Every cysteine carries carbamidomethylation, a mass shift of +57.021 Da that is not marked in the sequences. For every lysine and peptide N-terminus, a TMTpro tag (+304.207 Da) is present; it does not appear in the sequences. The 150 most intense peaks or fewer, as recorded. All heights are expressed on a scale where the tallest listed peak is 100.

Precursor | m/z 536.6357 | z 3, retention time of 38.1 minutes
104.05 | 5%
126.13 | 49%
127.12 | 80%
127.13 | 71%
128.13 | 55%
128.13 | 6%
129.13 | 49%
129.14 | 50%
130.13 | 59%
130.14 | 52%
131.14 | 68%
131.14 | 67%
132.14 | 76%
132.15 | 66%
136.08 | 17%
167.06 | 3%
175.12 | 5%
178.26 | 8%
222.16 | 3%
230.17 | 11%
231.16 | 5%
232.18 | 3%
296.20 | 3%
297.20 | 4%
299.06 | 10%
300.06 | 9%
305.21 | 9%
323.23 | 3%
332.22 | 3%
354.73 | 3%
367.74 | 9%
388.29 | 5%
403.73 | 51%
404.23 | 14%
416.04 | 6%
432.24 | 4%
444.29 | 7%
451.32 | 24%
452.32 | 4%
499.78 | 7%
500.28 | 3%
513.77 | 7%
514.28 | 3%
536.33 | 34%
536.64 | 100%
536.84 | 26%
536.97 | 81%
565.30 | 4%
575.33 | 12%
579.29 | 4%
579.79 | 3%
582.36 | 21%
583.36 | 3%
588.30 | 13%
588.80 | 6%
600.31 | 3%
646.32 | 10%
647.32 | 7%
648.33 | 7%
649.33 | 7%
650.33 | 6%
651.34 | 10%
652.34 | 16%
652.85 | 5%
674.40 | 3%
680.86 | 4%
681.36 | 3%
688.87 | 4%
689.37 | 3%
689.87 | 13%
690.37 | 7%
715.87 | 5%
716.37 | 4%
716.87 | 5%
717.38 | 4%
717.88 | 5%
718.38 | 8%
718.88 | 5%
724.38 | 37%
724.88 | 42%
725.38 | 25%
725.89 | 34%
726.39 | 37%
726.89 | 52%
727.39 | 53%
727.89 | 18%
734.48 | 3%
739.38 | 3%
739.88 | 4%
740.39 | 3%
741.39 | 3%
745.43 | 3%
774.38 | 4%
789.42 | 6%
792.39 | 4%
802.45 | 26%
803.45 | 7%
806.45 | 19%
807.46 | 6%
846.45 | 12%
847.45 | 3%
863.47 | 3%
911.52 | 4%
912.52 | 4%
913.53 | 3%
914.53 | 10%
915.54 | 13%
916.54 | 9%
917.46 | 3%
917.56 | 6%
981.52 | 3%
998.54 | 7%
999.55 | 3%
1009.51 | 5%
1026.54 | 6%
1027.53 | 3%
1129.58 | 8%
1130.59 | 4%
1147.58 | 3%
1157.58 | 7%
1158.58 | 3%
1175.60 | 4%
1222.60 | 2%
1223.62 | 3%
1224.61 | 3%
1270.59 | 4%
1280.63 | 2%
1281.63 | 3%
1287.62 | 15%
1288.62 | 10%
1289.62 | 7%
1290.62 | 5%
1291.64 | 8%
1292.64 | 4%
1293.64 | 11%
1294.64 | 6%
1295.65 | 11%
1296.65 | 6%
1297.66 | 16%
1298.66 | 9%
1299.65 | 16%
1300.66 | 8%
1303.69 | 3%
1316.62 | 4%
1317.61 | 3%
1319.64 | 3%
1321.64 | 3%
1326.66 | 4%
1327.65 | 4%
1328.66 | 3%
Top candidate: RMVDGYMK [firm, 99%]
Modified residues: only the fixed ones
Elemental formula: C58[13C]14H120N14[15N]4O18S2
Mass error: +2.0 ppm
Matched intensity: 58%
Backbone bonds with an ion: 5 of 7
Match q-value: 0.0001
Protein: Histone-lysine N-methyltransferase Smyd1 (Smyd1, P97443)
Position in protein: 376-383
Measured neutral mass: 1606.885 Da
Order taken from the database: M2-D4
Fragment ions: y(1) (451.32), y(2) (582.36), y(3) (745.43), y(4) (802.45), y(7) (1147.58), b(1)^2 (231.16), b(4) (806.45), b(4)^2 (403.73), b(5) (863.47), b(5)^2 (432.24), b(6) (1026.54), b(6)^2 (513.77), b(7) (1157.58), b(7)^2 (579.29), y(7)-H2O (1129.58), b(2)-NH3 (575.33), b(3)-NH3 (674.40), b(4)-NH3 (789.42), b(5)-NH3 (846.45), b(6)-NH3 (1009.51), a(6) (998.54), p^3 (536.64), immonium M (104.05), immonium Y (136.08), cleaved tag (305.21), reporter (126.13), reporter (127.12), reporter (127.13), reporter (128.13), reporter (128.13), reporter (129.13), reporter (129.14), reporter (130.13), reporter (130.14), reporter (131.14), reporter (131.14), reporter (132.14), reporter (132.15), b(4)^2 iso1 (404.23), y(1) iso1 (452.32), b(6)^2 iso1 (514.28), p^3 iso1 (536.97), b(7)^2 iso1 (579.79), y(2) iso1 (583.36), y(4) iso1 (803.45), b(4) iso1 (807.46), b(5)-NH3 iso1 (847.45), a(6) iso1 (999.55), b(6) iso1 (1027.53), y(7)-H2O iso1 (1130.59), b(7) iso1 (1158.58)

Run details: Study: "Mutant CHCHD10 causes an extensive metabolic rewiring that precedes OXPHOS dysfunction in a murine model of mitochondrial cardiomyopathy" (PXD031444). The sample is from Mus musculus. The sample: material: heart. Enzyme used for proteolysis: trypsin. Instrument: Orbitrap Fusion Lumos; fragmentation: HCD.